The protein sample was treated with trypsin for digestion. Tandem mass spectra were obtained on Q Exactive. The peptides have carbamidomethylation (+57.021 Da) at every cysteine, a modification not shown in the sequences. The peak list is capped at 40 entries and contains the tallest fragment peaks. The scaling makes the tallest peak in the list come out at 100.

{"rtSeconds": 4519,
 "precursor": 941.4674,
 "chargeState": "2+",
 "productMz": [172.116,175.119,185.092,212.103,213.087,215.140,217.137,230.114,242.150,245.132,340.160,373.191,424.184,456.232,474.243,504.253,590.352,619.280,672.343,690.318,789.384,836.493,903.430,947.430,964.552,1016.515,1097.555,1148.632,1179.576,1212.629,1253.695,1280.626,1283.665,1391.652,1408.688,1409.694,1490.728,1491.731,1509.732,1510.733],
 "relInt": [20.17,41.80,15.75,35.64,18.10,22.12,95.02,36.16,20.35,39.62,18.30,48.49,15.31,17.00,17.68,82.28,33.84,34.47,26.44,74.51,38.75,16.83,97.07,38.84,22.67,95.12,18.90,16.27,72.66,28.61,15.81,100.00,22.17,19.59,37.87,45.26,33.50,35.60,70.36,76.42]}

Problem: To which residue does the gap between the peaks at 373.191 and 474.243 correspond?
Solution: That is a gap of 101.052, so it matches threonine (T) (residue mass 101.048).

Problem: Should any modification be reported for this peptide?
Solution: Modifications to report: none.

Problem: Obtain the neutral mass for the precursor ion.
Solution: 1880.920 Da = 2 × (m/z − 1.00728).

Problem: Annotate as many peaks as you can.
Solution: 175.119 = y1, 504.253 = y5, 619.280 = y6, 690.318 = y7, 789.384 = y8, 903.430 = y9, 1016.515 = y10, 1179.576 = y11, 1280.626 = y12, 1408.688 = y13, 1509.732 = y14, 245.132 = b2, 373.191 = b3, 474.243 = b4, 1391.652 = y13-NH3, 1491.731 = y14-H2O, 456.232 = b4-H2O, 217.137 = a2, 212.103 = int. QT-H2O, 230.114 = int. QT, 242.150 = int. IQ, 1409.694 = y13 isotope, 1510.733 = y14 isotope

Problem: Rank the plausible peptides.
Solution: MIQTQTYLNVADNSGAR 99%

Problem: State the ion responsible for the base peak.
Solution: The ion at m/z 1280.626 is y12, corresponding to the last 12 residues (TYLNVADNSGAR), charge 1+.